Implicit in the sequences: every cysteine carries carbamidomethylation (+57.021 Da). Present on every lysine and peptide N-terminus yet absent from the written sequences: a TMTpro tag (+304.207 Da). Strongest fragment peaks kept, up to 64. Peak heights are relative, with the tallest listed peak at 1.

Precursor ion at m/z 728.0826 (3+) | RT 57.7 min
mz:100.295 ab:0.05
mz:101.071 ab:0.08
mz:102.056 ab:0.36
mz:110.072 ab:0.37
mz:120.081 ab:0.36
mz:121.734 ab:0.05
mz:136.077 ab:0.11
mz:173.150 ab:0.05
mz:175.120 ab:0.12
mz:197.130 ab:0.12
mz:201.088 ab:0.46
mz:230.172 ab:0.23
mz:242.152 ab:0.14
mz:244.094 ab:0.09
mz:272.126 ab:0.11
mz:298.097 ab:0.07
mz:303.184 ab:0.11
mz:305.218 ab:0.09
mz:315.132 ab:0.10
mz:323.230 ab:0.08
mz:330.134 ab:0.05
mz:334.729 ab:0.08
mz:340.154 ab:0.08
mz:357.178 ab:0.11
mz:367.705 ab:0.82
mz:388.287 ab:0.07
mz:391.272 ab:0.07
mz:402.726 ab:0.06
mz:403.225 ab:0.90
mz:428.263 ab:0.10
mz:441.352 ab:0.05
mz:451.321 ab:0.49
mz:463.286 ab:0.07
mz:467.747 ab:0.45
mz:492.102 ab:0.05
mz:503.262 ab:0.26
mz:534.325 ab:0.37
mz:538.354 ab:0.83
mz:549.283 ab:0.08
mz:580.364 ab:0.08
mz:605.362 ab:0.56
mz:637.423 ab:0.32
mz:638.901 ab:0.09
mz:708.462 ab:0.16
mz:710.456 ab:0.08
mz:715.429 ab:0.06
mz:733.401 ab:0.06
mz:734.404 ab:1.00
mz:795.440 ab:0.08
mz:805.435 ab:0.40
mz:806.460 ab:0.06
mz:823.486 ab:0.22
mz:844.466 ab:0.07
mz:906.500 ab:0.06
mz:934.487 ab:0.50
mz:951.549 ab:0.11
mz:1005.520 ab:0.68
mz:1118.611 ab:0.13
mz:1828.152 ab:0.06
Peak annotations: 451.321 (y1 +K) | 538.354 (y2 +S) | 637.423 (y3 +V) | 708.462 (y4 +A) | 823.486 (y5 +D) | 951.549 (y6 +Q) | 463.286 (b2 +SA) | 534.325 (b3 +A) | 605.362 (b4 +A) | 734.404 (b5 +E) | 805.435 (b6 +A) | 934.487 (b7 +E) | 1005.520 (b8 +A) | 1118.611 (b9 +I) | 806.460 (y5-NH3) | 580.364 (y8-H2O++) | 201.088 (internal-AE) | 242.152 (internal-LQ) | 244.094 (internal-QD) | 272.126 (internal-AAE) | 315.132 (internal-QDA) | 330.134 (internal-EAE) | 357.178 (internal-LQD) | 101.071 (Q immonium) | 102.056 (E immonium) | 305.218 (whole tag)
Match: SAAAEAEAILQDAVSK
Reliability: 0.99
Other possibilities: none found
Molecular formula: C82[13C]14H162N20[15N]4O32
Monoisotopic mass: 2181.2138 Da
Organism: Mus musculus
Residues whose order the peaks leave open: S1-A2

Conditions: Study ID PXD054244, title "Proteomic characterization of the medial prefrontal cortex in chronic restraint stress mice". Organism(s): Mus musculus. Sample details: material: medial prefrontal cortex. enzyme=trypsin. MS/MS acquired on Orbitrap Fusion Lumos.